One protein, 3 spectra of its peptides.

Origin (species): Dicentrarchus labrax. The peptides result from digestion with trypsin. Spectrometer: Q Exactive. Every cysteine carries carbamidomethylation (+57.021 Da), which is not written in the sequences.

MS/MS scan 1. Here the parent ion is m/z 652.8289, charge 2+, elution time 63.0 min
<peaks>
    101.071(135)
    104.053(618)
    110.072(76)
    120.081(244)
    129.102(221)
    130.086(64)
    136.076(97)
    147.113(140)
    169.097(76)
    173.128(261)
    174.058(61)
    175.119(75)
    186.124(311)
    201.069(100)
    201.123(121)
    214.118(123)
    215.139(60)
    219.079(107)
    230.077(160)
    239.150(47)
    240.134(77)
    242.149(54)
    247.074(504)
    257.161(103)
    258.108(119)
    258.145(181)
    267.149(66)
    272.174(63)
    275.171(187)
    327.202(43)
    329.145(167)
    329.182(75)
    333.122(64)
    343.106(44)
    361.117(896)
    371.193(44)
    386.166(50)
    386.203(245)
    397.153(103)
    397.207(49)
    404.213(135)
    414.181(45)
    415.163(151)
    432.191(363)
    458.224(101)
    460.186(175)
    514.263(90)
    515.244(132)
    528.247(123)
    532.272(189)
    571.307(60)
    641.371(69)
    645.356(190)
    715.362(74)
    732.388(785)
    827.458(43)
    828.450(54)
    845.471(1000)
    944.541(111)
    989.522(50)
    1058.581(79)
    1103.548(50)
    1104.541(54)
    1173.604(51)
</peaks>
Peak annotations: 147.11 = y1+ +K, 275.17 = y2+ +Q, 404.21 = y3+ +E, 532.27 = y4+ +Q, 645.36 = y5+ +L, 732.39 = y6+ +S, 845.47 = y7+ +L, 944.54 = y8+ +V, 1058.58 = y9+ +N, 1173.60 = y10+ +D, 247.07 = b2+ +MD, 361.12 = b3+ +N, 460.19 = b4+ +V, 129.10 = y1-H2O+, 130.09 = y1-NH3+, 257.16 = y2-H2O+, 258.15 = y2-NH3+, 386.20 = y3-H2O+, 514.26 = y4-H2O+, 515.24 = y4-NH3+, 715.36 = y6-NH3+, 827.46 = y7-H2O+, 828.45 = y7-NH3+, 343.11 = b3-H2O+, 219.08 = a2+, 333.12 = a3+, 432.19 = a4+, 173.13 = LS-CO internal, 186.12 = NV-CO internal, 201.12 = LS internal, 214.12 = NV internal, 230.08 = DN internal, 242.15 = LQ internal, 258.11 = QE internal, 327.20 = NVL internal, 329.15 = DNV internal, 329.18 = SLQ internal, 371.19 = LQE internal, 386.17 = QEQ internal, 458.22 = SLQE internal, 101.07 = Q immonium, 104.05 = M immonium
Sequence: MDNVLSLQEQK
ID confidence: very high

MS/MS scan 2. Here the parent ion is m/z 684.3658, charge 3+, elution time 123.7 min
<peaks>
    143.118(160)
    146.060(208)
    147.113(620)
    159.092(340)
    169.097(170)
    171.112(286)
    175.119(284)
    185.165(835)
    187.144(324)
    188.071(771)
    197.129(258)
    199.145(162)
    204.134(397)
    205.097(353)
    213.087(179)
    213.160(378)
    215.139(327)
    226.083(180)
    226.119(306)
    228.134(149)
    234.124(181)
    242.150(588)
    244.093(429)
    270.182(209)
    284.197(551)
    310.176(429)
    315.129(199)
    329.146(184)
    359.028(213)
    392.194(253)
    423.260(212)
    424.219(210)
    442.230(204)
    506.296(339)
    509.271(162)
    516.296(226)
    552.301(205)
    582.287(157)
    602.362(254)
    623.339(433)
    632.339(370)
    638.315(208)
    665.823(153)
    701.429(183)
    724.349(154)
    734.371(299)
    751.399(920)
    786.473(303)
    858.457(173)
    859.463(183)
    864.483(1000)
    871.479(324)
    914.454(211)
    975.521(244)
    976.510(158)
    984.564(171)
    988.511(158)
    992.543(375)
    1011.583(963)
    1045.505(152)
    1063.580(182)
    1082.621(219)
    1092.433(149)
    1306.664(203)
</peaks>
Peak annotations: 147.11 = y1+ +K, 310.18 = y2+ +Y, 423.26 = y3+ +L, 552.30 = y4+ +E, 623.34 = y5+ +A, 751.40 = y6+ +Q, 864.48 = y7+ +L, 992.54 = y8+ +Q, 1063.58 = y9+ +A, 1306.66 = y11+ +NE, 976.51 = y17++, 213.16 = b2+ +VL, 632.34 = b6+, 859.46 = b8+ +IN, 988.51 = b9+ +E, 734.37 = y6-NH3+, 975.52 = y8-NH3+, 185.17 = a2+, 315.13 = NEA internal, 329.15 = EAQ internal, 442.23 = EAQL internal
Sequence: VLSANFINEAQLQAELYK
ID confidence: very high
Probable second peptide in the scan: LGIAPQIQDLLGK (2+, m/z 683.41): 171.11 = b2+, 204.13 = y2+, 284.20 = b3+, 786.47 = y7+, 1011.58 = y9+, 1082.62 = y10+

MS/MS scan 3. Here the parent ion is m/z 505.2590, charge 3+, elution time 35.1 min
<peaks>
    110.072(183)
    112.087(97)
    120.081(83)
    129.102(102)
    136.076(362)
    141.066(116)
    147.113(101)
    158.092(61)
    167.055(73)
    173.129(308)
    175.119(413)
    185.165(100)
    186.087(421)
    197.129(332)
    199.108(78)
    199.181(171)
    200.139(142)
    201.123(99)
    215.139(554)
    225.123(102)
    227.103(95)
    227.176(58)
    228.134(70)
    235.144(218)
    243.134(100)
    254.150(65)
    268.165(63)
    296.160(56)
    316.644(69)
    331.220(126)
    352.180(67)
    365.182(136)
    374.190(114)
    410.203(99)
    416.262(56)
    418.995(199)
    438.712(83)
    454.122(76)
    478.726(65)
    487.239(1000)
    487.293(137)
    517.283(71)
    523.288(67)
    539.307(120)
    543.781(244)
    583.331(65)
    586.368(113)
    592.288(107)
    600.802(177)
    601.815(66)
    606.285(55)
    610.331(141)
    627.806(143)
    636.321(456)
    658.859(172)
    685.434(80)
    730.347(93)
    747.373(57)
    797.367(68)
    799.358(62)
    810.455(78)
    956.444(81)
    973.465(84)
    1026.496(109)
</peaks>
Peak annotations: 175.12 = y1+ +R, 331.22 = y2+ +R, 517.28 = y4+ +GE, 747.37 = y6+ +TE, 374.19 = y6++, 438.71 = y7++ +E, 973.47 = y8+ +P, 487.24 = y8++, 543.78 = y9++ +L, 600.80 = y10++ +N, 636.32 = y11++ +A, 243.13 = b2+ +EL, 158.09 = y1-NH3+, 730.35 = y6-NH3+, 365.18 = y6-H2O++, 956.44 = y8-NH3+, 478.73 = y8-NH3++, 592.29 = y10-NH3++, 627.81 = y11-NH3++, 225.12 = b2-H2O+, 296.16 = b3-H2O+, 410.20 = b4-H2O+, 523.29 = b5-H2O+, 215.14 = a2+, 186.09 = AN internal, 199.11 = PE-CO internal, 200.14 = NL-CO internal, 227.10 = PE internal, 228.13 = NL internal, 112.09 = R-NH3 immonium
Sequence: ELANLPETEGERR
ID confidence: very high

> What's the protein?
Vitellogenin domain-containing protein (apobb.1, A0A8C4GX89).